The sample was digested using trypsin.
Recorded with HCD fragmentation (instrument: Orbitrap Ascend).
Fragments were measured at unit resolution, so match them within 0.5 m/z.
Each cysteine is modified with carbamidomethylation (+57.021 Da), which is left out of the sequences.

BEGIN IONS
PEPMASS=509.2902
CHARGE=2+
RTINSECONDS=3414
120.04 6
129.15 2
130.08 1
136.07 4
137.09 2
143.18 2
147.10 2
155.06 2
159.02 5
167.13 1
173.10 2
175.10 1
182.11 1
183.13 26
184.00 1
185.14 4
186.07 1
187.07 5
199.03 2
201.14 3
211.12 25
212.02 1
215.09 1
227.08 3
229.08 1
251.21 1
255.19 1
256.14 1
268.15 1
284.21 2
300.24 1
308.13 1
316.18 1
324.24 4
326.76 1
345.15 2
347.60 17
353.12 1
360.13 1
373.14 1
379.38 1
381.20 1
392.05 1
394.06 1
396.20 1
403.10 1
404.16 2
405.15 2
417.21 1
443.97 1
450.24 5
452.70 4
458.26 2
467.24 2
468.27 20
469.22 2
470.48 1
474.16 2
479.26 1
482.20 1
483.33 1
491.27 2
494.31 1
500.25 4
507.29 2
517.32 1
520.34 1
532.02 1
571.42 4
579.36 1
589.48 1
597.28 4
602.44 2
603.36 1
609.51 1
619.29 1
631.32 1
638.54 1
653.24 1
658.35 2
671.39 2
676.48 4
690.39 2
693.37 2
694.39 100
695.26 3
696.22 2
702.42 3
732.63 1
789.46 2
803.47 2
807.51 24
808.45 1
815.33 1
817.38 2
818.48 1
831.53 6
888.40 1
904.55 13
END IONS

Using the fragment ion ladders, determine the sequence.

The 2+ precursor at m/z 509.2902 corresponds to a neutral mass of 1016.566 Da.

y ions: C-terminus first, starting mass water plus a proton (19.018):
y(n) 185.14: +166.12 = a gap that this step does not resolve
y(n) 468.27: +283.13 = a gap that could be P + W
y(n) 597.28: +129.01 = E
y(n) 694.39: +97.11 = P
y(n) 807.51: +113.12 = L/I
y(n) 904.55: +97.04 = P
Gap between the last y ion and the whole peptide (MH+): 113.02 = L/I

In the b series, reading runs from the N-terminus and begins at a proton (1.007):
b2 211.12: +210.11 = a gap that could be L/I + P
b3 324.24: +113.12 = L/I

That gives LPLPE[283.13][166.12]; these steps do not settle the rest. Mass does not tell L from I, so L stands for either.

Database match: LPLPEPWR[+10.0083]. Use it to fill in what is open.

Gap 283.13 -> PW (283.132)
Gap 166.12 -> R[+10.0083] (166.109)
Total: 1016.568 Da calculated, 1016.566 Da from the precursor.

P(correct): 99%
Annotated peaks: 159.02 -> imm W; 183.13 -> a2; 185.14 -> y1; 211.12 -> b2; 324.24 -> b3; 347.60 -> y5++; 450.24 -> y3-H2O; 452.70 -> y7++; 468.27 -> y3; 469.22 -> y3 13C; 500.25 -> precursor-H2O++; 597.28 -> y4; 676.48 -> y5-H2O; 694.39 -> y5; 695.26 -> y5 13C; 807.51 -> y6; 808.45 -> y6 13C; 904.55 -> y7